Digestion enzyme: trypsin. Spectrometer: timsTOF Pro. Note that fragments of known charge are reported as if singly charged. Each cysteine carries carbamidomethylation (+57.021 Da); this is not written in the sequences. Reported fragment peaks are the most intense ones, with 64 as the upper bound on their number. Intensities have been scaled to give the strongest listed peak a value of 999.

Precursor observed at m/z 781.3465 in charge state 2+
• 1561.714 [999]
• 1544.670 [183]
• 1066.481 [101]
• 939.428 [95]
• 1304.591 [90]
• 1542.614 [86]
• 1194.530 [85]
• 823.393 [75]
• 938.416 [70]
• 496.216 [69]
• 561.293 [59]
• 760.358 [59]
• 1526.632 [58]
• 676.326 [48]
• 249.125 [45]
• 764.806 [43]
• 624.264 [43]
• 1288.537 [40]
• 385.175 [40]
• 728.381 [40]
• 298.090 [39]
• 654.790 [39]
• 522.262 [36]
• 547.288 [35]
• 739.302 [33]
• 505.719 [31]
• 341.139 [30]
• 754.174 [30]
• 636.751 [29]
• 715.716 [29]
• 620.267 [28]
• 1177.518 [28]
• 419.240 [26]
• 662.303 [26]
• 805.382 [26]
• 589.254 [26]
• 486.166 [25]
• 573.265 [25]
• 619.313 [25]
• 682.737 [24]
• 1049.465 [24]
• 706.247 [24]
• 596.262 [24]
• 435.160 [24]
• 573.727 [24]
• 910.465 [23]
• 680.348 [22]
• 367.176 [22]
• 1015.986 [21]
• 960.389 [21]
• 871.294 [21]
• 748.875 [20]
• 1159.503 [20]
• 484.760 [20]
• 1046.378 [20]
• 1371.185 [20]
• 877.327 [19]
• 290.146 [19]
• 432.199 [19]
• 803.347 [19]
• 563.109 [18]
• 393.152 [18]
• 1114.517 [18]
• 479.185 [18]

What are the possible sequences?
(-17.03)-QQQQQDFEEKDR
Confidence: 99%

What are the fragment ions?
y_2 290.146
b_4-17 479.185
b_4 496.216
y_4 547.288
y_9-17^2+ 589.254
y_5 676.326
b_6 739.302
y_6-18 805.382
y_6 823.393
y_7 938.416
y_8-17 1049.465
y_8 1066.481
y_9-17 1177.518
y_9 1194.530
y_10-18 1304.591

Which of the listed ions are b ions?
b4 and b6.

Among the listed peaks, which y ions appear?
y2, y4, y5, y6, y7, y8 and y9.

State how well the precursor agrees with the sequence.
Referenced to the computed m/z of 781.3475, the error is -1.3 ppm.